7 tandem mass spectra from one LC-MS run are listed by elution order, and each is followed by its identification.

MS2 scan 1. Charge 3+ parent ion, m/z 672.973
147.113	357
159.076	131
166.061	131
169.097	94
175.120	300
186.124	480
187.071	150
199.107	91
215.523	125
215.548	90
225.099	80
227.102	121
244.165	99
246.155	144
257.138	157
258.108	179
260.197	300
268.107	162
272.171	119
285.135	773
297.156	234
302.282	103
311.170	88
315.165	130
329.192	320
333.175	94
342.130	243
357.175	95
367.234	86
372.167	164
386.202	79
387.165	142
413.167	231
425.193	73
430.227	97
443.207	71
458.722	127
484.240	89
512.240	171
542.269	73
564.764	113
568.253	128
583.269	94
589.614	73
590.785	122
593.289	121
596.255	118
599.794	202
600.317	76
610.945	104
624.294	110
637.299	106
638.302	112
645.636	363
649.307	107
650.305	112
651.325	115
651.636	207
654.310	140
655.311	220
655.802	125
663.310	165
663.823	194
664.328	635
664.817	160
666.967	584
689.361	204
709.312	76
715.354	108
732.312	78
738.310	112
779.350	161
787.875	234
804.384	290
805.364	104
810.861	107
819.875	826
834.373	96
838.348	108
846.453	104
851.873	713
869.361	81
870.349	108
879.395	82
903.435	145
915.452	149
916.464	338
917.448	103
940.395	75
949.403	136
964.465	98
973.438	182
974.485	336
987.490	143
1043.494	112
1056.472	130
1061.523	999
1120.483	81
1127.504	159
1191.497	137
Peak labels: 147.113 = y1, 260.197 = y2, 593.289 = y5, 297.156 = y5^2, 664.328 = y6, 779.350 = y7, 458.722 = y8^2, 973.438 = y9, 1120.483 = y10, 1191.497 = y11, 596.255 = y11^2, 851.873 = y16^2, 568.253 = y16^3, 610.945 = y17^3, 187.071 = b2, 315.165 = b3, 1056.472 = y10-CH4SO, 1127.504 = y11-CH4SO, 819.875 = y16-CH4SO^2, 709.312 = b7-H2O, 732.312 = b15-H2O^2, 870.349 = b17-H2O^2, 159.076 = a2, 651.636 = precursor-CH4SO^3, 666.967 = precursor-H2O^3, 342.130 = internal PED, 357.175 = internal DAVA, 413.167 = internal PEDA, 583.269 = internal PEDAVA
Leading candidate: EGKPEDAVAM(ox)GHDAGM(ox)ELK - 99%
Another precursor seems to contribute: FHSAVDGSAVEAR [z=2] - 175.120 = y1, 246.155 = y2, 285.135 = b2, 372.167 = b3, 542.269 = b5, 804.384 = y8, 974.485 = y10, 1061.523 = y11

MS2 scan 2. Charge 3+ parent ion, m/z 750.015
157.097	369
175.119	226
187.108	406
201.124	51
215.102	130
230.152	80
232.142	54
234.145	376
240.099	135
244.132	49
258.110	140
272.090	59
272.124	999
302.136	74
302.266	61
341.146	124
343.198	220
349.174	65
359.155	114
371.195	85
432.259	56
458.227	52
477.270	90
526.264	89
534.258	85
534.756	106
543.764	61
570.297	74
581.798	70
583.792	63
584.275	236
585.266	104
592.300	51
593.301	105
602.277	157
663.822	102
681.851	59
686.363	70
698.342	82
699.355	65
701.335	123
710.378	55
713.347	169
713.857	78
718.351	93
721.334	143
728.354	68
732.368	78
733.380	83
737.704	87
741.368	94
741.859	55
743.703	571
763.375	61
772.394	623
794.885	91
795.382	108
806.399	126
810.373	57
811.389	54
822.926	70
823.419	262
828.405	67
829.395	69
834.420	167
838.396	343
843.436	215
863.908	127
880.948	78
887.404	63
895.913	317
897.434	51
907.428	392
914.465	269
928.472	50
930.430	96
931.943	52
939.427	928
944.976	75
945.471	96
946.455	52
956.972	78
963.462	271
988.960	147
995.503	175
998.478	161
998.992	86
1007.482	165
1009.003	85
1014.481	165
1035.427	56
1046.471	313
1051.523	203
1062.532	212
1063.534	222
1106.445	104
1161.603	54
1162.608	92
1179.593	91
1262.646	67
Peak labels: 175.119 = y1, 432.259 = y3, 772.394 = y7, 843.436 = y8, 914.465 = y9, 1051.523 = y10, 526.264 = y10^2, 1179.593 = y11, 663.822 = y12^2, 713.347 = y13^2, 794.885 = y14^2, 838.396 = y15^2, 895.913 = y16^2, 939.427 = y17^2, 988.960 = y18^2, 1046.471 = y19^2, 157.097 = b2, 272.124 = b3, 371.195 = b4, 458.227 = b5, 897.434 = y9-NH3, 806.399 = y15-CH4SO^2, 829.395 = y15-H2O^2, 863.908 = y16-CH4SO^2, 887.404 = y16-NH3^2, 907.428 = y17-CH4SO^2, 930.430 = y17-H2O^2, 1014.481 = y19-CH4SO^2, 244.132 = a3, 343.198 = a4, 187.108 = internal VS, 215.102 = internal VD, 302.136 = internal DVS, 341.146 = internal PGGE, 795.382 = y14^2 M+1
Leading candidate: GVDVSDSYVM(ox)QHAAPGGEKER - 99%

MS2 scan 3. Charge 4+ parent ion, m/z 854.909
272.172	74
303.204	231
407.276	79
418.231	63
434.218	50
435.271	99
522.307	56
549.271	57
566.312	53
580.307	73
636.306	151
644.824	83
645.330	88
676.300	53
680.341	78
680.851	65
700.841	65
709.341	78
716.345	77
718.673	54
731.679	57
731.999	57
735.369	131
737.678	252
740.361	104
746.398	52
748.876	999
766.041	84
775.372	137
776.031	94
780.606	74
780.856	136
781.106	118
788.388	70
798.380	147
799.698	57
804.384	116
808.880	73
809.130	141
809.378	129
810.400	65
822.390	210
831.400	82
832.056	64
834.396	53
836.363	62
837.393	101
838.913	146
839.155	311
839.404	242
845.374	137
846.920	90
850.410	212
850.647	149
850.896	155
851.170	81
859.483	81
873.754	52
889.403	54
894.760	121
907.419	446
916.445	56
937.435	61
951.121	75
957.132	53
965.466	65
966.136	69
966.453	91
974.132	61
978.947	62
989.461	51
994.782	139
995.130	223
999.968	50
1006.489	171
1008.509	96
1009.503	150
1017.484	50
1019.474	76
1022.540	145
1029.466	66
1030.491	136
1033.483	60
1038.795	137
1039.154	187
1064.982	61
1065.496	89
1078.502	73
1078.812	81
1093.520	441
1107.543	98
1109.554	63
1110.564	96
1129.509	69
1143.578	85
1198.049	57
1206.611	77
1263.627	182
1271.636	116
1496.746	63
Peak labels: 303.204 = y3, 418.231 = y4, 549.271 = y5, 636.306 = y6, 735.369 = y7, 850.410 = y8, 907.419 = y9, 1006.489 = y10, 1093.520 = y11, 1206.611 = y12, 1263.627 = y13, 700.841 = y14^2, 978.947 = y19^2, 1029.466 = y20^2, 1064.982 = y21^2, 1129.509 = y22^2, 1198.049 = y23^2, 994.782 = y28^3, 780.606 = y29^4, 808.880 = y30^4, 435.271 = b4, 522.307 = b5, 746.398 = b7, 859.483 = b8, 1022.540 = b9, 580.307 = b10^2, 644.824 = b11^2, 680.341 = b12^2, 965.466 = b17^2, 718.673 = b19^3, 737.678 = b20^3, 775.372 = b21^3, 804.384 = b22^3, 837.393 = b23^3, 894.760 = b25^3, 1038.795 = b29^3, 889.403 = y9-H2O, 989.461 = y10-NH3, 999.968 = b18-H2O^2, 407.276 = a4, 838.913 = precursor-CH4SO^4, 850.647 = precursor-NH3^4, 645.330 = b11^2 M+1, 780.856 = y29^4 M+1, 781.106 = y29^4 M+2, 809.130 = y30^4 M+1, 809.378 = y30^4 M+2, 850.896 = precursor-NH3^4 M+1
Leading candidate: ALLHSSHLYHEATHNM(ox)ASHGISVGDVSMDVGK - 99%

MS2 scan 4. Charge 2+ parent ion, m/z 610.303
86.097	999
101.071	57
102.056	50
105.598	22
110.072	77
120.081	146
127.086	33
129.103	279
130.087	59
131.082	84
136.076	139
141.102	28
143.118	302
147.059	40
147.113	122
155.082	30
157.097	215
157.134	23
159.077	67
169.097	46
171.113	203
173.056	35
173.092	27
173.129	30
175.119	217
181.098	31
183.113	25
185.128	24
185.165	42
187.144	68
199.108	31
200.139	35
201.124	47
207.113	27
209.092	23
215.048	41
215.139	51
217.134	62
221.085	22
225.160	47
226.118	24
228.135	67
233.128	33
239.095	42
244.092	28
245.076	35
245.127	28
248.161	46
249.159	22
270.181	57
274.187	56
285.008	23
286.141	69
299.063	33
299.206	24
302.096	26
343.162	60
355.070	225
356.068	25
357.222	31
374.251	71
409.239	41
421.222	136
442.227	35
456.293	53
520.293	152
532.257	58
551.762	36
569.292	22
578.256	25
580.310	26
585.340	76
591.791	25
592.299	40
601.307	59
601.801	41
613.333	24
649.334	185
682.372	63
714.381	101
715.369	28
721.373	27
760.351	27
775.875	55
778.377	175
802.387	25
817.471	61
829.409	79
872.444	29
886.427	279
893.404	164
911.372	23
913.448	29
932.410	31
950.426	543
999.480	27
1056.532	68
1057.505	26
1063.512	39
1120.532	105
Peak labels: 175.119 = y1, 274.187 = y2, 421.222 = y3, 520.293 = y4, 649.334 = y5, 778.377 = y6, 893.404 = y7, 950.426 = y8, 1063.512 = y9, 532.257 = y9^2, 1120.532 = y10, 157.097 = b2, 270.181 = b3, 442.227 = b5, 357.222 = y3-CH4SO, 456.293 = y4-CH4SO, 585.340 = y5-CH4SO, 714.381 = y6-CH4SO, 829.409 = y7-CH4SO, 886.427 = y8-CH4SO, 932.410 = y8-H2O, 1056.532 = y10-CH4SO, 551.762 = y10-H2O^2, 129.103 = a2, 143.118 = internal GL-CO, 171.113 = internal GL, 173.056 = internal GD, 228.135 = internal GLG, 245.076 = internal DE, 286.141 = internal LGD, 302.096 = internal GDE, 343.162 = internal GLGD, 86.097 = L/I immonium, 102.056 = E immonium
Leading candidate: VGLGDEEVM(ox)VR - 99%

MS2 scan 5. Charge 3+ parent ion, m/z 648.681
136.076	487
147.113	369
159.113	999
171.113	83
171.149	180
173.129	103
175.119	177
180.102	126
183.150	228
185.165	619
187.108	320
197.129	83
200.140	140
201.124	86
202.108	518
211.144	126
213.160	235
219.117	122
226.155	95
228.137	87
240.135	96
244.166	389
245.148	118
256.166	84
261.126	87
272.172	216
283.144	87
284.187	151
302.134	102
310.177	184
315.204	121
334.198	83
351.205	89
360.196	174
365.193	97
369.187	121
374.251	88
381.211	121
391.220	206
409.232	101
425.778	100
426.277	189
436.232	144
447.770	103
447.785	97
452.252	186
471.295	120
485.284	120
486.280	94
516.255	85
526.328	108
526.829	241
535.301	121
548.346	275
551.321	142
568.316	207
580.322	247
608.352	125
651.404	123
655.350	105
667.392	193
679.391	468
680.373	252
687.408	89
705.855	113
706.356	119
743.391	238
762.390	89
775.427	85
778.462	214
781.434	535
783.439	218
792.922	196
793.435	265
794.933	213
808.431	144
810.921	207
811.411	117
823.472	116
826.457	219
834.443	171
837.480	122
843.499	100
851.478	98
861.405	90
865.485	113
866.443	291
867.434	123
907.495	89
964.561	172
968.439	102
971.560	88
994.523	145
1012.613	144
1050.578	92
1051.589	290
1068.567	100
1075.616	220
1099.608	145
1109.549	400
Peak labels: 147.113 = y1, 310.177 = y2, 381.211 = y3, 865.485 = y8, 1075.616 = y10, 743.391 = y14^2, 792.922 = y15^2, 866.443 = y16^2, 213.160 = b2, 360.196 = b3, 655.350 = y12-H2O^2, 834.443 = y16-CH4SO^2, 185.165 = a2, 136.076 = Y immonium
Leading candidate: VIM(ox)VTGDHPITAQAIAYK - 90%
Another precursor seems to contribute: VVGAGAGVAAAVIDK [z=2] - 256.166 = b3, 687.408 = y7, 843.499 = y9, 971.560 = y11, 1099.608 = y13

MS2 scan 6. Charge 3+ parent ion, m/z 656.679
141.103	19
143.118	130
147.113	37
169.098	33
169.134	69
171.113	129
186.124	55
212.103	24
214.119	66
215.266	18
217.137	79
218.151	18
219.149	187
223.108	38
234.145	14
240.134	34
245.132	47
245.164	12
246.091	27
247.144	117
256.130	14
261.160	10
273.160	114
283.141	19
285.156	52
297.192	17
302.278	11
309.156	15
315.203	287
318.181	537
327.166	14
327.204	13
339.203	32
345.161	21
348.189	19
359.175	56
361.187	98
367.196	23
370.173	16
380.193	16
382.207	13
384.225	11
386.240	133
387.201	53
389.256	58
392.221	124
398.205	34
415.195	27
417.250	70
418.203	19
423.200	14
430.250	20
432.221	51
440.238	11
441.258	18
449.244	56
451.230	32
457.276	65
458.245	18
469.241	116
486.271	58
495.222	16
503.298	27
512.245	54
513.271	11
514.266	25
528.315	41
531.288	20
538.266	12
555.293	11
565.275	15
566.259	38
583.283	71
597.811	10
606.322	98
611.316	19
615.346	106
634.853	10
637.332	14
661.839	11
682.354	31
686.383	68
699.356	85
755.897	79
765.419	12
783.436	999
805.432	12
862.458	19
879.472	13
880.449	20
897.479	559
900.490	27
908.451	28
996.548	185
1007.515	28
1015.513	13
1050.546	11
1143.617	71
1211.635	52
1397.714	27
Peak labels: 147.113 = y1, 234.145 = y2, 348.189 = y3, 615.346 = y6, 900.490 = y8, 1015.513 = y9, 1211.635 = y11, 606.322 = y11^2, 1397.714 = y13, 699.356 = y13^2, 755.897 = y14^2, 805.432 = y15^2, 862.458 = y16^2, 245.132 = b2, 359.175 = b3, 458.245 = b4, 597.811 = y11-NH3^2, 661.839 = y12-H2O^2, 440.238 = b4-H2O, 611.316 = b6-NH3, 217.137 = a2, 430.250 = a4
Leading candidate: IMNVIGEPVDERGPINSK - 90%
Another precursor seems to contribute: GIFVNPASAAAPAK [z=2] - 171.113 = b2, 218.151 = y2, 315.203 = y3, 318.181 = b3, 386.240 = y4, 417.250 = b4, 457.276 = y5, 528.315 = y6, 686.383 = y8, 783.436 = y9, 897.479 = y10, 996.548 = y11, 1143.617 = y12

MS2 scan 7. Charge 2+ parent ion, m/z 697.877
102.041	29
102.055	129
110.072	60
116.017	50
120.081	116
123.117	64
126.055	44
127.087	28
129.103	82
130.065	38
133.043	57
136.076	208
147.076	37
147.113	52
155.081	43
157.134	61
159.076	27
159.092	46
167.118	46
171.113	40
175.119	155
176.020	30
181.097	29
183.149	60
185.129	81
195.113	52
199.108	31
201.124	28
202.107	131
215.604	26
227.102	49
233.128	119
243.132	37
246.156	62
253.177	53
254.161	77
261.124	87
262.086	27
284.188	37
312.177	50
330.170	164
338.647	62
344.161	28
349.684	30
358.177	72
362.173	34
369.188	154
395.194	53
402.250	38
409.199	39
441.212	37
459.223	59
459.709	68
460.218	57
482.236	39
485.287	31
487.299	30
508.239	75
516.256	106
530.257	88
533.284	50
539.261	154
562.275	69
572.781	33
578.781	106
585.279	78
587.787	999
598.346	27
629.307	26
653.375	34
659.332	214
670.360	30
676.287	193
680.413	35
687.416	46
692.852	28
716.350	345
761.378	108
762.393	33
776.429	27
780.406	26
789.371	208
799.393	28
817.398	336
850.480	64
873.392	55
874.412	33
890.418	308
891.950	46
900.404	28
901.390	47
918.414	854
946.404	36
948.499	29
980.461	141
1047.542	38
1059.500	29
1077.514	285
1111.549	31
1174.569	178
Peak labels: 175.119 = y1, 246.156 = y2, 487.299 = y4, 687.416 = y6, 850.480 = y7, 1111.549 = y9, 185.129 = b2, 167.118 = b2-H2O, 157.134 = a2, 136.076 = Y immonium
Leading candidate: ALVNM(ox)YTVQLAR - 90%

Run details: The sample originates from Ectocarpus siliculosus. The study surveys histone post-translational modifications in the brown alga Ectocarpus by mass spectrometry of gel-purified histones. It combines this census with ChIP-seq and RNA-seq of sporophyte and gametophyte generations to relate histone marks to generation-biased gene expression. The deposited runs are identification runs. Experimental condition: strain: Ec32; material: histones from isolated nuclei; extract: acid-extracted histones, SDS-PAGE gel band, protease digest. The digestion used trypsin. Instrument and fragmentation method: Q Exactive HF-X, HCD.